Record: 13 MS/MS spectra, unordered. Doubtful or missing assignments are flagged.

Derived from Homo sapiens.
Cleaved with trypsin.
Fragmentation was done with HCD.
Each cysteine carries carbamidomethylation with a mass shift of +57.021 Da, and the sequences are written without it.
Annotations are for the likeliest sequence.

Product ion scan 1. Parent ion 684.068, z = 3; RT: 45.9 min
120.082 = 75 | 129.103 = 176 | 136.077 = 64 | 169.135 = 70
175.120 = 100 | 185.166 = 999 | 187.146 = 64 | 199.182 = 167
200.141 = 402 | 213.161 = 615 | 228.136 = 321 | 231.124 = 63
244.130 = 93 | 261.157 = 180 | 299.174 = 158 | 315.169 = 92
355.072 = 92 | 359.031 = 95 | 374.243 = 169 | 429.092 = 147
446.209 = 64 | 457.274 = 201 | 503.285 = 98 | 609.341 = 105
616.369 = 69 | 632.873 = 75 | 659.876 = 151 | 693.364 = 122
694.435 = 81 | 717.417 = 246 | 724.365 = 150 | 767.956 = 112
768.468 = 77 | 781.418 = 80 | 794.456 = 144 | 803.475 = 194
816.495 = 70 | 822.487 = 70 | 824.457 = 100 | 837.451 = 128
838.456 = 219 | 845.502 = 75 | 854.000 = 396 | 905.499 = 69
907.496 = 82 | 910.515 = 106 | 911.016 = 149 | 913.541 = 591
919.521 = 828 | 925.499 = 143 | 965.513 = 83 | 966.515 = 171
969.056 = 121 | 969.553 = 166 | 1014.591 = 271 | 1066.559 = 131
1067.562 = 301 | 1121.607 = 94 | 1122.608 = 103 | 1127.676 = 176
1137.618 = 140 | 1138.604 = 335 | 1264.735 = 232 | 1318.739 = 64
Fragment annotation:
m/z 261.16: y3
m/z 374.24: y4
m/z 503.29: y5
m/z 616.37: y6
m/z 717.42: y7
m/z 816.50: y8
m/z 913.54: y9
m/z 457.27: y9(2+)
m/z 1014.59: y10
m/z 1127.68: y11
m/z 1264.74: y12
m/z 632.87: y12(2+)
m/z 767.96: y15(2+)
m/z 803.48: y16(2+)
m/z 854.00: y17(2+)
m/z 919.52: y18(2+)
m/z 969.06: y19(2+)
m/z 213.16: b2
m/z 129.10: y1-H2O
m/z 244.13: y3-NH3
m/z 910.52: y18-H2O(2+)
m/z 911.02: y18-NH3(2+)
m/z 609.34: b12-NH3(2+)
m/z 185.17: a2
m/z 200.14: int AK
m/z 228.14: int LGG
m/z 315.17: int TAAA
m/z 969.55: y19(2+) 13C
Call: IVMTAAAKHLTPVTLELGGK (secure)
Share of listed intensity explained: 63%; Source protein: Aldehyde dehydrogenase family 3 member B1 (ALDH3B1, P43353); Position in protein: 195-214; Species: Homo sapiens

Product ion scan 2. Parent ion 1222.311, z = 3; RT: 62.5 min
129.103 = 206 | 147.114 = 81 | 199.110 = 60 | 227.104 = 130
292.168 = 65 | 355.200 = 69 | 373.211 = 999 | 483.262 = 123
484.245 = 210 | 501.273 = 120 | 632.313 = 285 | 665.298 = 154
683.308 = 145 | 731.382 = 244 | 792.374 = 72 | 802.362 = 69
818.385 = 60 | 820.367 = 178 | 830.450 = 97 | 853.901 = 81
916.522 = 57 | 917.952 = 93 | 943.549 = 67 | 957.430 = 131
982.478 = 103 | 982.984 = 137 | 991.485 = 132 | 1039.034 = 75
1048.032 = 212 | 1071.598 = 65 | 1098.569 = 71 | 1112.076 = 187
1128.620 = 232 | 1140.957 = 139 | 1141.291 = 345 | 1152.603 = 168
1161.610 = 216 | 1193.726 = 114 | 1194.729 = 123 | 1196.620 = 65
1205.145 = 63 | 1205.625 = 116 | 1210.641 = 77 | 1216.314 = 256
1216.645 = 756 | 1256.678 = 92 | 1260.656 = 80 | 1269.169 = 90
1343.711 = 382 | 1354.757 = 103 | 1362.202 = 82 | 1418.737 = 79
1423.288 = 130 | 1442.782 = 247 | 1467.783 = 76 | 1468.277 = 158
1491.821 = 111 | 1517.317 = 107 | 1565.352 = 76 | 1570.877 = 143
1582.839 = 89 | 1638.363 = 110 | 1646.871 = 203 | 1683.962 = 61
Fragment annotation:
m/z 147.11: y1
m/z 373.21: y3
m/z 501.27: y4
m/z 632.31: y5
m/z 731.38: y6
m/z 830.45: y7
m/z 943.55: y8
m/z 1071.60: y9
m/z 1128.62: y10
m/z 1256.68: y11
m/z 1343.71: y12
m/z 1442.78: y13
m/z 1570.88: y14
m/z 1683.96: y15
m/z 1354.76: y24(2+)
m/z 1423.29: y25(2+)
m/z 1491.82: y26(2+)
m/z 1565.35: y27(2+)
m/z 1140.96: y29(3+)
m/z 683.31: b5
m/z 820.37: b6
m/z 957.43: b7
m/z 818.39: b13(2+)
m/z 853.90: b14(2+)
m/z 917.95: b15(2+)
m/z 991.49: b16(2+)
m/z 1048.03: b17(2+)
m/z 1112.08: b18(2+)
m/z 1161.61: b19(2+)
m/z 1269.17: b21(2+)
m/z 1467.78: b25(2+)
m/z 1517.32: b26(2+)
m/z 1582.84: b27(2+)
m/z 1646.87: b28(2+)
m/z 129.10: y1-H2O
m/z 355.20: y3-H2O
m/z 483.26: y4-H2O
m/z 484.25: y4-NH3
m/z 665.30: b5-H2O
m/z 802.36: b6-H2O
m/z 982.48: b16-H2O(2+)
m/z 982.98: b16-NH3(2+)
m/z 1039.03: b17-H2O(2+)
m/z 1152.60: b19-H2O(2+)
m/z 1196.62: b20-NH3(2+)
m/z 1260.66: b21-NH3(2+)
m/z 1638.36: b28-NH3(2+)
m/z 792.37: a6
m/z 1216.31: prec-H2O(3+)
m/z 1216.65: prec-NH3(3+)
m/z 199.11: int PE-CO
m/z 227.10: int PE
m/z 292.17: int YK
m/z 1141.29: y29(3+) 13C
m/z 1468.28: b25(2+) 13C
Call: EDYKFHHTFSTEIAKFLKVSQGQLVVMQPEK (secure)
Share of listed intensity explained: 92%; Source protein: Protein disulfide-isomerase A4 (PDIA4, P13667); Position in protein: 332-362; Species: Homo sapiens

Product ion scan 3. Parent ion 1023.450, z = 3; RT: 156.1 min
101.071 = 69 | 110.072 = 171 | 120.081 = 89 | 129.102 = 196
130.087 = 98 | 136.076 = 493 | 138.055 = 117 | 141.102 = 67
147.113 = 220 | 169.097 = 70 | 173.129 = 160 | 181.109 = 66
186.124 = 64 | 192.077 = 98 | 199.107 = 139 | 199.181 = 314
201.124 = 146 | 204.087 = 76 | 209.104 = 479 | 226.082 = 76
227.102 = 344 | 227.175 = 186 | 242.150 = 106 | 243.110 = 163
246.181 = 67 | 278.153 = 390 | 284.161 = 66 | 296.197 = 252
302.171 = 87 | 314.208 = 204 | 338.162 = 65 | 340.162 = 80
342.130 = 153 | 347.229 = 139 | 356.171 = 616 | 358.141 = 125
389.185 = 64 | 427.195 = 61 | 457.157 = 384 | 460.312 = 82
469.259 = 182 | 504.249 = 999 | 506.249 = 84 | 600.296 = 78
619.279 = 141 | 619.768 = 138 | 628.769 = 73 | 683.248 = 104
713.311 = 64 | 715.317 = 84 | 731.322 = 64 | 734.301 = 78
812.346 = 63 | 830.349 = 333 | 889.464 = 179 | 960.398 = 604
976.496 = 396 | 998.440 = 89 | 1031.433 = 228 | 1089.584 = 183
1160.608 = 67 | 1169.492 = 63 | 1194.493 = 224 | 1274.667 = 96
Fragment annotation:
m/z 147.11: y1
m/z 278.15: y2
m/z 504.25: y4
m/z 619.28: y5
m/z 734.30: y6
m/z 960.40: y8
m/z 1031.43: y9
m/z 1194.49: y10
m/z 209.10: b2
m/z 356.17: b3
m/z 469.26: b4
m/z 600.30: b5
m/z 715.32: b6
m/z 830.35: b7
m/z 998.44: b9
m/z 628.77: b12(2+)
m/z 129.10: y1-H2O
m/z 130.09: y1-NH3
m/z 389.19: y3-H2O
m/z 338.16: b3-H2O
m/z 812.35: b7-H2O
m/z 619.77: b12-H2O(2+)
m/z 181.11: a2
m/z 141.10: int PA-CO
m/z 169.10: int PA
m/z 199.11: int PE-CO
m/z 227.10: int PE
m/z 243.11: int AGN
m/z 340.16: int PAGN
m/z 342.13: int PED
m/z 358.14: int PEM
m/z 427.20: int PAGNS
m/z 457.16: int PEDD
m/z 683.25: int PEDDPE
m/z 110.07: imm H
m/z 120.08: imm F
m/z 136.08: imm Y
Call: AHFIMDDPAGNSYLQ(deam)NVYAPEDDPEMK (uncertain); else AHFIMDDPAGNSYLQN(deam)VYAPEDDPEMK (outside chance); else AHFIMDDPAGNSYLQNVYAPEDDPEMK via the M+1 peak (outside chance)
Source protein: Zinc finger protein ZPR1 (ZPR1, O75312); Position in protein: 401-427; Species: Homo sapiens

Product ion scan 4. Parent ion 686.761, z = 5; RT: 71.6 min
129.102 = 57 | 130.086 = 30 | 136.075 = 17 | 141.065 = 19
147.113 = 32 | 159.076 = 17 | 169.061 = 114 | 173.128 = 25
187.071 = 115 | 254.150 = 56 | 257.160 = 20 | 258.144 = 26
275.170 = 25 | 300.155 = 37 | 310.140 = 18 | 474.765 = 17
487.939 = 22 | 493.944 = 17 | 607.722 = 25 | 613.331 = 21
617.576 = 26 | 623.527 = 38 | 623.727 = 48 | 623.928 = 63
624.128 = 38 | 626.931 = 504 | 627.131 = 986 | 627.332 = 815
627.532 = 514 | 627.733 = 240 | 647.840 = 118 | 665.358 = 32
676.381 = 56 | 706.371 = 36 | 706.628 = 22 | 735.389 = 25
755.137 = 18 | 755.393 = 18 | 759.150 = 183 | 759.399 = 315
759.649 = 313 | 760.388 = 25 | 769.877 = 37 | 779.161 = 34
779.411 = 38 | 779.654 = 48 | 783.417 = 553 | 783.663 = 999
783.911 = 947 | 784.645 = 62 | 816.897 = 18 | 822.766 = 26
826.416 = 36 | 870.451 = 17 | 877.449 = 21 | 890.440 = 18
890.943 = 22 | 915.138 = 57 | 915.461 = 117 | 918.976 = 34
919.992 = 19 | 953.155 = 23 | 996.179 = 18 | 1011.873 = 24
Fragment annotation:
m/z 147.11: y1
m/z 275.17: y2
m/z 665.36: y5
m/z 647.84: y11(2+)
m/z 769.88: y13(2+)
m/z 826.42: y14(2+)
m/z 890.44: y15(2+)
m/z 1011.87: y26(3+)
m/z 626.93: y27(5+)
m/z 187.07: b2
m/z 300.16: b3
m/z 129.10: y1-H2O
m/z 130.09: y1-NH3
m/z 257.16: y2-H2O
m/z 258.14: y2-NH3
m/z 169.06: b2-H2O
m/z 159.08: a2
m/z 136.08: imm Y
m/z 627.13: y27(5+) 13C
m/z 627.33: y27(5+) 13C2
m/z 627.53: y27(5+) 13C3
m/z 890.94: y15(2+) 13C
Call: EGIPPDQQRLIFAGKQLEDGRTLSDYNIQK (probable)
Share of listed intensity explained: 43%

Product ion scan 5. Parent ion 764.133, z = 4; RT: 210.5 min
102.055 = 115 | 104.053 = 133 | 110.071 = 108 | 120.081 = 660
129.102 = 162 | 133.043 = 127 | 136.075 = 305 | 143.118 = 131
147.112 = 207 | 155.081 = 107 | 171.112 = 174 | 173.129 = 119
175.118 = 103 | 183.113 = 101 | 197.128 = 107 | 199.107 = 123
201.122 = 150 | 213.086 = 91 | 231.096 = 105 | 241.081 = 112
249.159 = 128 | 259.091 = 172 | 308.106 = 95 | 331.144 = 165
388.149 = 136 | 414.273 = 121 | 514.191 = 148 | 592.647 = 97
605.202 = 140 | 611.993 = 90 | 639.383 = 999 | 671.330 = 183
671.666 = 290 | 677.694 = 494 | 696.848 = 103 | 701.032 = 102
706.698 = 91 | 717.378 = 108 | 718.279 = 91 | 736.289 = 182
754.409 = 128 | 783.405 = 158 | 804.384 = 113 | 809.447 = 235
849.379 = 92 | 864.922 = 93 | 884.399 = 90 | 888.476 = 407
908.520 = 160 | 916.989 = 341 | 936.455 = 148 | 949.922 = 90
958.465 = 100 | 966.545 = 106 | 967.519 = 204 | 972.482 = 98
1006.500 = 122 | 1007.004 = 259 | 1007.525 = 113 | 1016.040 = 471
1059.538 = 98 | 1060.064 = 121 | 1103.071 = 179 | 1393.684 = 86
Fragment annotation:
m/z 147.11: y1
m/z 414.27: y4
m/z 639.38: y6
m/z 754.41: y7
m/z 966.55: y9
m/z 783.41: y14(2+)
m/z 888.48: y16(2+)
m/z 592.65: y16(3+)
m/z 916.99: y17(2+)
m/z 967.52: y18(2+)
m/z 1016.04: y19(2+)
m/z 677.69: y19(3+)
m/z 1059.54: y20(2+)
m/z 706.70: y20(3+)
m/z 1103.07: y21(2+)
m/z 259.09: b2
m/z 736.29: b6
m/z 849.38: b7
m/z 129.10: y1-H2O
m/z 1007.53: y19-NH3(2+)
m/z 241.08: b2-H2O
m/z 388.15: b3-H2O
m/z 605.20: b5-H2O
m/z 718.28: b6-H2O
m/z 102.06: a1
m/z 231.10: a2
m/z 143.12: int GL-CO
m/z 155.08: int GP
m/z 171.11: int GL
m/z 173.13: int LS-CO
m/z 183.11: int LS-H2O
m/z 199.11: int PT
m/z 201.12: int LS
m/z 213.09: int DP
m/z 308.11: int FC
m/z 331.14: int CGL
m/z 110.07: imm H
m/z 120.08: imm F
m/z 133.04: imm C(cam)
Call: EEFCGLLSSPTGPLSSCHKLVDPQGPLK (secure)
Share of listed intensity explained: 69%; Source protein: IgGFc-binding protein (FCGBP, Q9Y6R7); Species: Homo sapiens

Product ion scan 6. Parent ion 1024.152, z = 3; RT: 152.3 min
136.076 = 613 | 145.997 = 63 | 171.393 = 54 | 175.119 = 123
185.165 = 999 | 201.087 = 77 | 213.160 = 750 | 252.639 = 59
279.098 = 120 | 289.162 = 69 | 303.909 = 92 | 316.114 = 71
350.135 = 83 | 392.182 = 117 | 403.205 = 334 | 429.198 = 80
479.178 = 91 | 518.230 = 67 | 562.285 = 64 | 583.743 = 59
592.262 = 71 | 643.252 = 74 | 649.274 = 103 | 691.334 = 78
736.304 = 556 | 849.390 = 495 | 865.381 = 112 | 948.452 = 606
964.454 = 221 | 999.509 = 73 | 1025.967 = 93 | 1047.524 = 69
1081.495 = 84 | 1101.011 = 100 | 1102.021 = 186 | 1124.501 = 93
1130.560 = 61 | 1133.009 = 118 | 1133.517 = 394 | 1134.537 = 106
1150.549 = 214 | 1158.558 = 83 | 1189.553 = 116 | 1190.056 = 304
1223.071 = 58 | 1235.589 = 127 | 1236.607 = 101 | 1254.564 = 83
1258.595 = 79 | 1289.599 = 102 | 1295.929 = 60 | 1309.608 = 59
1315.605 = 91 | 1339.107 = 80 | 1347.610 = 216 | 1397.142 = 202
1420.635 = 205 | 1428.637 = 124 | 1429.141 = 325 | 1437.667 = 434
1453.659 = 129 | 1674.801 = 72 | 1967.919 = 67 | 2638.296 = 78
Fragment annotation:
m/z 175.12: y1
m/z 289.16: y2
m/z 403.21: y3
m/z 518.23: y4
m/z 649.27: y5
m/z 736.30: y6
m/z 849.39: y7
m/z 948.45: y8
m/z 1047.52: y9
m/z 1134.54: y10
m/z 1235.59: y11
m/z 1437.67: y13
m/z 1133.01: y20(2+)
m/z 1189.55: y21(2+)
m/z 1289.60: y23(2+)
m/z 1428.64: y25(2+)
m/z 1420.64: y13-NH3
m/z 1101.01: y20-CH4SO(2+)
m/z 1124.50: y20-NH3(2+)
m/z 185.17: int VL-CO
m/z 201.09: int AE
m/z 213.16: int VL
m/z 279.10: int YD
m/z 316.11: int DAE
m/z 350.14: int YDA
m/z 392.18: int LYD
m/z 429.20: int DAEL
m/z 479.18: int YDAE
m/z 136.08: imm Y
m/z 1190.06: y21(2+) 13C
m/z 1429.14: y25(2+) 13C
Call: TLYDAELSQM(ox)QSHISDTSVVLSMDNNR (probable)
Share of listed intensity explained: 68%

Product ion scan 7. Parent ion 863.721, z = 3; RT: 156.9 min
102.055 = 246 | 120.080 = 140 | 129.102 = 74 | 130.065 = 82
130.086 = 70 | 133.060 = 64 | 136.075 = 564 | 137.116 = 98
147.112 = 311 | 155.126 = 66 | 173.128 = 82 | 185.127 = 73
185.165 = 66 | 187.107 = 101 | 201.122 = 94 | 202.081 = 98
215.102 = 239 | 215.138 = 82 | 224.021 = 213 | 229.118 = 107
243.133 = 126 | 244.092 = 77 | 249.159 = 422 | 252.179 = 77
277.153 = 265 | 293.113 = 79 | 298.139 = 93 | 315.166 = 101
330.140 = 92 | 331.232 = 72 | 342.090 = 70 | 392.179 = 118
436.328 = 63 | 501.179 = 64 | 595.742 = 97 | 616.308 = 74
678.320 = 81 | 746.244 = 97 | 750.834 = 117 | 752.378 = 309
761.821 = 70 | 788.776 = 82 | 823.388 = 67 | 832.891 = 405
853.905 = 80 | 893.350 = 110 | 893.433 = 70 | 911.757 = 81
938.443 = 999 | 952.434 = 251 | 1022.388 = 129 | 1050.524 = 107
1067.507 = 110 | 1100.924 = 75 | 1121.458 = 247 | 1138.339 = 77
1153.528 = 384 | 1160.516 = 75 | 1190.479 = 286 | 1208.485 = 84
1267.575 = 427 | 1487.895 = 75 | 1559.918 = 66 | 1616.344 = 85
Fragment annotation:
m/z 147.11: y1
m/z 331.23: y3
m/z 752.38: y6
m/z 938.44: y8
m/z 1153.53: y10
m/z 1267.58: y11
m/z 277.15: b2
m/z 392.18: b3
m/z 893.35: b7
m/z 1022.39: b8
m/z 1121.46: b9
m/z 1208.49: b10
m/z 129.10: y1-H2O
m/z 130.09: y1-NH3
m/z 1190.48: b10-H2O
m/z 249.16: a2
m/z 173.13: int SI-CO
m/z 185.13: int AL
m/z 187.11: int VS
m/z 201.12: int SI
m/z 202.08: int NS
m/z 229.12: int LD
m/z 244.09: int EN
m/z 293.11: int EY
m/z 315.17: int SIN
m/z 330.14: int NSQ
m/z 102.06: imm E
m/z 136.08: imm Y
Call: YLDEENEEVSINSQGEYEEALK via the M+1 peak (probable)
Share of listed intensity explained: 61%; Source protein: Next to BRCA1 gene 1 protein (NBR1, Q14596); Position in protein: 48-69; Species: Homo sapiens

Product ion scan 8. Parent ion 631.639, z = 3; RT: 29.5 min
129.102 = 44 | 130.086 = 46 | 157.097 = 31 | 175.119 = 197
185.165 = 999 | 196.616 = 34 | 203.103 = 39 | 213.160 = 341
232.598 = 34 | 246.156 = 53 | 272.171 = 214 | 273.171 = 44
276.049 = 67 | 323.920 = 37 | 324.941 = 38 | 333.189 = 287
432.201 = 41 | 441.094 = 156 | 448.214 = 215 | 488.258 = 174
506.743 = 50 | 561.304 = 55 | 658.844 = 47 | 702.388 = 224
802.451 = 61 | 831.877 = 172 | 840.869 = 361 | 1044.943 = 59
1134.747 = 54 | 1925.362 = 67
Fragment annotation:
m/z 175.12: y1
m/z 246.16: y2
m/z 831.88: y15-H2O(2+)
Call: (ac)-AVCMLSNTTAVAEAWAR (uncertain); else VLSSIEQKSNEEGSEEK (outside chance)
Different peptides fit this precursor.

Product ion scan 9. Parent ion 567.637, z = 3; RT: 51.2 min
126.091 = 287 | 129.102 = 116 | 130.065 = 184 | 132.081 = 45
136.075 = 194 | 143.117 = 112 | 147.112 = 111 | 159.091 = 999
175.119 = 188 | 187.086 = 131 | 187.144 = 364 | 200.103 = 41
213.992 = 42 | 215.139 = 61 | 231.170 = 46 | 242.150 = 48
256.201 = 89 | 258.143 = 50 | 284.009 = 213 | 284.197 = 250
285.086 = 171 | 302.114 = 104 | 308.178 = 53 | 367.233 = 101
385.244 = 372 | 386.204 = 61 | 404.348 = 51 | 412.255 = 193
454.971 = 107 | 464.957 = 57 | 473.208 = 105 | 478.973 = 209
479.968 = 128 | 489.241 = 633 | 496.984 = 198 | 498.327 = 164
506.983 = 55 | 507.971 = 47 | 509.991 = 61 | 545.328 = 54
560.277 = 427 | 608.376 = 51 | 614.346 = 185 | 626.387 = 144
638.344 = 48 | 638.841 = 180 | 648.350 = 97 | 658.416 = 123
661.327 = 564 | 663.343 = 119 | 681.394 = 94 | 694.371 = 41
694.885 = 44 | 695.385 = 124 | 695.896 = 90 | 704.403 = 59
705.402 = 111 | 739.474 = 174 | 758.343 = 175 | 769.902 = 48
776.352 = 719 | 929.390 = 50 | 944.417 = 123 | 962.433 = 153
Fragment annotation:
m/z 175.12: y1
m/z 489.24: y4
m/z 560.28: y5
m/z 661.33: y6
m/z 776.35: y7
m/z 962.43: y8
m/z 385.24: b3
m/z 498.33: b4
m/z 626.39: b5
m/z 739.47: b6
m/z 758.34: y7-H2O
m/z 944.42: y8-H2O
m/z 473.21: y8-NH3(2+)
m/z 367.23: b3-H2O
m/z 608.38: b5-H2O
m/z 242.15: int LQ
m/z 302.11: int WD
m/z 159.09: imm W
Call: (ac)-TIKLQIWDTAGQER (secure)
Share of listed intensity explained: 50%

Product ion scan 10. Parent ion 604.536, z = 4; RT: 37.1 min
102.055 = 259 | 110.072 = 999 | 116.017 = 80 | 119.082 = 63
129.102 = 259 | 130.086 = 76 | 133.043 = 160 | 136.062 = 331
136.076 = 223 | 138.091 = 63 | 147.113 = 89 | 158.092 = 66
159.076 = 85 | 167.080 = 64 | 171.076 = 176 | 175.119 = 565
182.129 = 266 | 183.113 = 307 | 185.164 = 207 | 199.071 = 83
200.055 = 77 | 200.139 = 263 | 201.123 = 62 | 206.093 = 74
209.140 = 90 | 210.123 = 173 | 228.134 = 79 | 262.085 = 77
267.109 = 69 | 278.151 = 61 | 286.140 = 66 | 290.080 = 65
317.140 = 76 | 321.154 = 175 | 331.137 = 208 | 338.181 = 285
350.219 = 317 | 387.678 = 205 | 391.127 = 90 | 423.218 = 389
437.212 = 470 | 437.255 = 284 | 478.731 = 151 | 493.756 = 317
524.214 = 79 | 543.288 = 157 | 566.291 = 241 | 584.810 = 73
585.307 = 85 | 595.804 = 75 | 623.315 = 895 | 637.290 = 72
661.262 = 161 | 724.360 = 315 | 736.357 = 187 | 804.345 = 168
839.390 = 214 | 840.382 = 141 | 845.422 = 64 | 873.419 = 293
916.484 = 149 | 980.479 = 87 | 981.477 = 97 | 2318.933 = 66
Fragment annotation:
m/z 175.12: y1
m/z 338.18: y2
m/z 437.26: y3
m/z 566.29: y4
m/z 623.32: y5
m/z 724.36: y6
m/z 839.39: y7
m/z 840.38: y14(2+)
m/z 350.22: b3
m/z 736.36: b7
m/z 873.42: b8
m/z 437.21: b8(2+)
m/z 493.76: b9(2+)
m/z 543.29: b10(2+)
m/z 158.09: y1-NH3
m/z 321.15: y2-NH3
m/z 584.81: b11-H2O(2+)
m/z 185.16: a2
m/z 845.42: a8
m/z 159.08: int TG
m/z 183.11: int VT-H2O
m/z 201.12: int VT
m/z 262.09: int TC
m/z 267.11: int HE
m/z 286.14: int GEV
m/z 290.08: int CE
m/z 391.13: int TCE
m/z 102.06: imm E
m/z 110.07: imm H
m/z 133.04: imm C(cam)
m/z 136.08: imm Y
m/z 585.31: b11-H2O(2+) 13C
Call: VLHEAEGHIVTCETN(deam)TGEVYR (secure)
Share of listed intensity explained: 64%; Source protein: Small nuclear ribonucleoprotein Sm D3 (SNRPD3, P62318); Position in protein: 9-29; Species: Homo sapiens

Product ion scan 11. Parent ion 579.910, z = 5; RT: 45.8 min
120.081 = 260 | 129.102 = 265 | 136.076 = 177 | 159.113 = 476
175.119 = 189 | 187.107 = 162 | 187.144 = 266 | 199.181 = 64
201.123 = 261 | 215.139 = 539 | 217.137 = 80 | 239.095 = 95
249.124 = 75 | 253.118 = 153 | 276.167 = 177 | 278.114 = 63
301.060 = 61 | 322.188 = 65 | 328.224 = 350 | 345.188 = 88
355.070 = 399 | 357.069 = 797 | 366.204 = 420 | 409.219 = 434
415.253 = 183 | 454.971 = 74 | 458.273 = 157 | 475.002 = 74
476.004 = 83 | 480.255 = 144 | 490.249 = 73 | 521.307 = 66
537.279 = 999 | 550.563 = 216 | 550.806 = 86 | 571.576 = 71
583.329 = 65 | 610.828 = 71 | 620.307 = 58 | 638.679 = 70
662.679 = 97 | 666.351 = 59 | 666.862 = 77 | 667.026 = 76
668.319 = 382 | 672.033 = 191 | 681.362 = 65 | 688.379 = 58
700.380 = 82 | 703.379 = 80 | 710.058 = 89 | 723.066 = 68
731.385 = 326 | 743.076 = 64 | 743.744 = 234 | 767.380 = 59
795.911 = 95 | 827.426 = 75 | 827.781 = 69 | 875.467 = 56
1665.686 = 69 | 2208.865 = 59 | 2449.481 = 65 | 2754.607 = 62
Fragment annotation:
m/z 175.12: y1
m/z 322.19: y2
m/z 409.22: y3
m/z 480.26: y4
m/z 537.28: y5
m/z 668.32: y6
m/z 767.38: y7
m/z 187.11: b2
m/z 638.68: b15(3+)
m/z 710.06: b17(3+)
m/z 743.08: b18(3+)
m/z 159.11: a2
m/z 120.08: imm F
m/z 136.08: imm Y
Call: SVTKIYNYYKKFSYKTIVMGASFR via the M+1 peak (probable); else SVTKIYN(deam)YYKKFSYKTIVMGASFR (outside chance)
Either deamidation, or the instrument picked a heavier isotope.
Share of listed intensity explained: 33%; Source protein: Transaldolase (TALDO1, P37837); Position in protein: 216-239; Species: Homo sapiens

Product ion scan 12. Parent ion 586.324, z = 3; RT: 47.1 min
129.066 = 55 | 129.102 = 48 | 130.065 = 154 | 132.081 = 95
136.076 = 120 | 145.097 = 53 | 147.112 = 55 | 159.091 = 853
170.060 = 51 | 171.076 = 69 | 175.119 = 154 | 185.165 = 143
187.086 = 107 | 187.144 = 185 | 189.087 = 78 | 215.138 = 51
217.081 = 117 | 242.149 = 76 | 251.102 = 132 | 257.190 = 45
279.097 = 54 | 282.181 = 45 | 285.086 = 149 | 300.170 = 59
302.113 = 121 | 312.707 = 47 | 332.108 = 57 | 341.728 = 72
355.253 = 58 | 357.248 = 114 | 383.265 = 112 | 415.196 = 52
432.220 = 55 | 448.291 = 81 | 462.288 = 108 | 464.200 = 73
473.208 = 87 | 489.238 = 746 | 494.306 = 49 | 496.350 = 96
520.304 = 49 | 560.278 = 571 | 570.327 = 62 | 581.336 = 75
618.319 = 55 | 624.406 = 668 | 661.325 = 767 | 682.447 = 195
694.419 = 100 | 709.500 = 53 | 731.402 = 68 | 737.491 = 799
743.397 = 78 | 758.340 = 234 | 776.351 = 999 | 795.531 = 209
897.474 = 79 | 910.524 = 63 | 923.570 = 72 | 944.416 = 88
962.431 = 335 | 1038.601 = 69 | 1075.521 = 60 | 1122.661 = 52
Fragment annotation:
m/z 175.12: y1
m/z 432.22: y3
m/z 489.24: y4
m/z 560.28: y5
m/z 661.33: y6
m/z 776.35: y7
m/z 962.43: y8
m/z 1075.52: y9
m/z 415.20: y3-NH3
m/z 758.34: y7-H2O
m/z 944.42: y8-H2O
m/z 473.21: y8-NH3(2+)
m/z 129.07: int AG
m/z 189.09: int DT-CO
m/z 217.08: int DT
m/z 242.15: int LQ
m/z 300.17: int IW
m/z 302.11: int WD
m/z 159.09: imm W
Call: (carb)-KIRLQIWDTAGQER (probable)
Share of listed intensity explained: 52%; Source protein: Ras-related protein Rab-12 (RAB12, Q6IQ22); Position in protein: 90-103; Species: Homo sapiens

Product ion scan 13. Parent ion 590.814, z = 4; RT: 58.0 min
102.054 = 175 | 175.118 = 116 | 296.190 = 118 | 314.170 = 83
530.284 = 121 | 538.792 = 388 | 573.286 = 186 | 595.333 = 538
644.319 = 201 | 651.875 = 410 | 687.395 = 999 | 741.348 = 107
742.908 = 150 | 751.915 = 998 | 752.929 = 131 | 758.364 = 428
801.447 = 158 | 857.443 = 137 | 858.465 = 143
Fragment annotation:
m/z 175.12: y1
m/z 296.19: y4(2+)
m/z 538.79: y8(2+)
m/z 595.33: y9(2+)
m/z 651.88: y10(2+)
m/z 687.40: y11(2+)
m/z 751.92: y12(2+)
m/z 801.45: y13(2+)
m/z 858.47: y14(2+)
m/z 573.29: b5
m/z 644.32: b6
m/z 758.36: b7
m/z 530.28: y8-NH3(2+)
m/z 742.91: y12-H2O(2+)
m/z 314.17: int LEA
m/z 102.05: imm E
Call: KSDLEANVEALIQEIDFLRR via the M+1 peak (probable)
Share of listed intensity explained: 93%